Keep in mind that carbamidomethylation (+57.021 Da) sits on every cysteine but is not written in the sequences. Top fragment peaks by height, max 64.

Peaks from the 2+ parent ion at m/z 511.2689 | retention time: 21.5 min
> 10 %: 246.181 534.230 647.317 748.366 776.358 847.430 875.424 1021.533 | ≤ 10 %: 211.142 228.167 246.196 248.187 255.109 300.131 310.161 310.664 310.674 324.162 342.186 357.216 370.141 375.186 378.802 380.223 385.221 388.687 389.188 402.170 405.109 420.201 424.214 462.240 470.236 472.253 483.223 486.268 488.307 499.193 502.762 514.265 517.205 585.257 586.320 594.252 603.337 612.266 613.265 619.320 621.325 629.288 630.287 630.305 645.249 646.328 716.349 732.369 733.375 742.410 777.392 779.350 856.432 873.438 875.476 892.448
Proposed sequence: FDRDLEVK (near certain, 99%)
Modifications: none | Elemental formula: C45H72N12O15 | Monoisotopic mass: 1020.5240 Da | Precursor error: -0.7 ppm | Source protein: Aminopeptidase N (CCNA_03680, A0A0H3CCT8) | Protein positions: 663-670 | Residues whose order the peaks leave open: F1-D2
What each peak is:
- 246.181: y2
- 488.307: y4
- 603.337: y5
- 380.223: y6^2
- 534.230: b4
- 647.317: b5
- 324.162: b5^2
- 776.358: b6
- 388.687: b6^2
- 875.424: b7
- 357.216: y3-H2O
- 742.410: y6-NH3
- 517.205: b4-NH3
- 630.287: b5-NH3
- 619.320: a5
- 748.366: a6
- 847.430: a7
- 502.762: parent-NH3^2
- 1021.533: parent
- 385.221: int RDL
- 514.265: int RDLE

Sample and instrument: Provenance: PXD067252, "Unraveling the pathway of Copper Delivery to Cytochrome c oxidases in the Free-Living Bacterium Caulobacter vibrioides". Species of origin: Caulobacter vibrioides NA1000. Conditions of this sample: strain: NA1000; material: whole cells. The digest was prepared with trypsin. These spectra were measured on timsTOF Pro.